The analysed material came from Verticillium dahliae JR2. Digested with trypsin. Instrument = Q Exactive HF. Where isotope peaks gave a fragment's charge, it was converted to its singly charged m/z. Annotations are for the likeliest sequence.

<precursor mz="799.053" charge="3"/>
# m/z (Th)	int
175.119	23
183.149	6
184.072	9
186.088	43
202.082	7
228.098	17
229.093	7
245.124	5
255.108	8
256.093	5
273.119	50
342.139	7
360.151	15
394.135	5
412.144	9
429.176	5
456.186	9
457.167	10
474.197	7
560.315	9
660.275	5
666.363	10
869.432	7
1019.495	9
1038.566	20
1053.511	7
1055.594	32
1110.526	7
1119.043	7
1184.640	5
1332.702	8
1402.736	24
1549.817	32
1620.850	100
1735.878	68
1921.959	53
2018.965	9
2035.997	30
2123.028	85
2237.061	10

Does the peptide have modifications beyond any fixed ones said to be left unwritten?
Reportable modification: yes; carbamidomethylation on the N-terminus.

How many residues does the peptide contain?
Number of residues: 20.

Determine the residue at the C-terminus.
Arginine, i.e. R.

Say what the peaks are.
* 175.119 = y1 +R
* 560.315 = y5
* 1055.594 = y9
* 1184.640 = y10 +E
* 666.363 = y11++ +F
* 1402.736 = y12 +A
* 1549.817 = y13 +F
* 1620.850 = y14 +A
* 1735.878 = y15 +D
* 1921.959 = y16 +W
* 2035.997 = y17 +N
* 2123.028 = y18 +S
* 2237.061 = y19 +N
* 1119.043 = y19++
* 273.119 = b2 +[+57.0215]-TN
* 360.151 = b3 +S
* 474.197 = b4 +N
* 660.275 = b5 +W
* 1038.566 = y9-NH3
* 2018.965 = y17-NH3
* 1053.511 = y18-NH3++
* 1110.526 = y19-NH3++
* 255.108 = b2-H2O
* 256.093 = b2-NH3
* 342.139 = b3-H2O
* 456.186 = b4-H2O
* 457.167 = b4-NH3
* 245.124 = a2
* 184.072 = NS-H2O internal
* 202.082 = NS internal

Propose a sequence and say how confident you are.
[+57.0215]-TNSNWDAFAFEPIRESQVAR (very likely, 90%)

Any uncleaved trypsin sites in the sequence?
n = 1; after R14.

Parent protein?
Thiamine thiazole synthase (thi4, U6EAH4), residues 35 to 54.

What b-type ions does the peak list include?
b2, b3, b4 and b5.

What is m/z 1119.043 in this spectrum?
The signal at m/z 1119.043 is annotated y19++: the last 19 residues (NSNWDAFAFEPIRESQVAR), charge 2+.